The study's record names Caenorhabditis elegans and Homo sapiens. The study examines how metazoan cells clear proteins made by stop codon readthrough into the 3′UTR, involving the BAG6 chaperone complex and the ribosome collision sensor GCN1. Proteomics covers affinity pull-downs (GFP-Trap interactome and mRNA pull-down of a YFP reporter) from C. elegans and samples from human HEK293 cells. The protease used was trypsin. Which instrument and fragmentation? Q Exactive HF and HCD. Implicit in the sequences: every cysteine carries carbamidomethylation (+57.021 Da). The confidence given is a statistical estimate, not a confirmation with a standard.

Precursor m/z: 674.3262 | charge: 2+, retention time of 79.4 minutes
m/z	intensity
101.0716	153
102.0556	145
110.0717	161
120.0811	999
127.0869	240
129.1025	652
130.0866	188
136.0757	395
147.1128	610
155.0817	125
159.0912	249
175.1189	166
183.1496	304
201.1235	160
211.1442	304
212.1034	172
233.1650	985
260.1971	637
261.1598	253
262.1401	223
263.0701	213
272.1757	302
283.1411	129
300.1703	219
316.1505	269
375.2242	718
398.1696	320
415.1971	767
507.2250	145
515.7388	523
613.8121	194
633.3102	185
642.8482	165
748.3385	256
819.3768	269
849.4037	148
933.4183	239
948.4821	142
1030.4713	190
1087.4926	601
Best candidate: IFGPNADEELDK
ID confidence: 0.99
Modified residues: none; Precursor error: +1.8 ppm; Cleavages seen: 9 of 11; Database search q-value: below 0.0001; Observed mass: 1346.638 Da
Explained peaks: imm(E) 102.0556, imm(F) 120.0811, internal GP-CO 127.0869, y1-H2O 129.1025, y1-NH3 130.0866, y1 147.1128, internal GP 155.0817, internal PN 212.1034, a2 233.1650, b2 261.1598, y2 262.1401, internal PNA 283.1411, b3-H2O 300.1703, y3 375.2242, internal PNAD 398.1696, y9-NH3 2+ 507.2250, y9 2+ 515.7388, y5 633.3102, y6 748.3385, y7 819.3768, y8 933.4183, y9 1030.4713, y10 1087.4926